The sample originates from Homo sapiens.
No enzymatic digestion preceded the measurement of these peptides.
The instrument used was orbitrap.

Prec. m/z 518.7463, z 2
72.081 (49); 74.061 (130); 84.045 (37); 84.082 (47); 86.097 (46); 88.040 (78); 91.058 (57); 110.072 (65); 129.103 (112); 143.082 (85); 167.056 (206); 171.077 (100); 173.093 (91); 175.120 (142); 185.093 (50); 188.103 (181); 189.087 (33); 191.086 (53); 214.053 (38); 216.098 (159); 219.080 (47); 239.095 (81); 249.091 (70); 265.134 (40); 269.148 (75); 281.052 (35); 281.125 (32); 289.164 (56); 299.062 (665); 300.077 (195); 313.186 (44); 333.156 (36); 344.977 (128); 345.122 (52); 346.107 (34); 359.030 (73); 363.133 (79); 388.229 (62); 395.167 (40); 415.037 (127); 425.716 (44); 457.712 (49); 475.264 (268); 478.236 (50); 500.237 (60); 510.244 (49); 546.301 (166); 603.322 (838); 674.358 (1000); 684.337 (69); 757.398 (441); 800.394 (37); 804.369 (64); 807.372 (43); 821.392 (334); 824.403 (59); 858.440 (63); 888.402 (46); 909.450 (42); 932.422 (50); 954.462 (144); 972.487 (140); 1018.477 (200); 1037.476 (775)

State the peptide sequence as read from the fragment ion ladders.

The neutral mass calculated from the precursor m/z 518.7463 and charge 2+ is 1035.478 Da.

The y ions, taken from the C-terminus, build up from water plus a proton (19.018):
y1 175.120: +156.102 = R
y2 289.164: +114.044 = N
y3 388.229: +99.065 = V
y4 475.264: +87.035 = S
y5 546.301: +71.037 = A
y6 603.322: +57.021 = G
y7 674.358: +71.036 = A
y8 821.392: +147.034 = M(+15.99)
Intact peptide (MH+) less the final y ion: 215.09 = a gap, perhaps N + T, or Q + S

b ladder (N-terminus first), start = proton (1.007):
b2 216.098: +215.091 = a gap, perhaps N + T, or Q + S
b3 363.133: +147.035 = M(+15.99)

From these steps alone: {215.091}M[+15.9949]AGASVNR.

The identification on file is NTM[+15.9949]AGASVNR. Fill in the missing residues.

The gap of 215.091 is NT, calculated 215.091.
Whole peptide: calculated 1035.477 Da, measured 1035.478.

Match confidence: 0.99
Peaks accounted for:
| m/z | ion |
|---|---|
| 72.081 | imm. V |
| 74.061 | imm. T |
| 175.120 | y1 |
| 188.103 | a2 |
| 216.098 | b2 |
| 289.164 | y2 |
| 345.122 | b3-H2O |
| 346.107 | b3-NH3 |
| 363.133 | b3 |
| 388.229 | y3 |
| 475.264 | y4 |
| 546.301 | y5 |
| 603.322 | y6 |
| 674.358 | y7 |
| 684.337 | b8-CH4SO |
| 757.398 | y8-CH4SO |
| 804.369 | y8-NH3 |
| 821.392 | y8 |
| 858.440 | y9-CH4SO |